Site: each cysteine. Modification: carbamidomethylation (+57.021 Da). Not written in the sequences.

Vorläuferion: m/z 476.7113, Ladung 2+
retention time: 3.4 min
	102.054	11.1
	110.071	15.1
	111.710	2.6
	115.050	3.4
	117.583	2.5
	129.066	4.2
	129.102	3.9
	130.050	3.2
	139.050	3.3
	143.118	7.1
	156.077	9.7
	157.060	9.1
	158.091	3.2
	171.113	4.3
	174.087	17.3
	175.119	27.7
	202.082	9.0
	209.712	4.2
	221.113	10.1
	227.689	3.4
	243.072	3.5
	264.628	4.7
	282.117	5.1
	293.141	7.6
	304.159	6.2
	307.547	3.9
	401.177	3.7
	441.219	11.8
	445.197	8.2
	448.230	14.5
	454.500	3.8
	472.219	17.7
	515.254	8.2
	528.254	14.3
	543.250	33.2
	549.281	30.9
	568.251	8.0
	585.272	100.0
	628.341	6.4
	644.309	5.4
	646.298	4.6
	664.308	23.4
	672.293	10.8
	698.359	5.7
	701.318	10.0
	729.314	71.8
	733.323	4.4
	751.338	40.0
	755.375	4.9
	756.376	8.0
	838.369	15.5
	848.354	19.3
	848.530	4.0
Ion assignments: 158.091 [y(1)-17], 174.087 [a(2)], 175.119 [y(1)], 202.082 [b(2)], 448.230 [y(3)], 549.281 [y(4)], 646.298 [y(5)-18], 664.308 [y(5)], 733.323 [y(6)-18], 751.338 [y(6)], 838.369 [y(7)]
Top candidate: NSSDTCLR, 99%
PTMs: only the fixed ones
Mass error: +0.1 ppm
Observed mass: 951.408 Da
Order taken from the database: C6-L7

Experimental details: For digestion, trypsin was used. The instrument in this experiment was Orbitrap Fusion Lumos.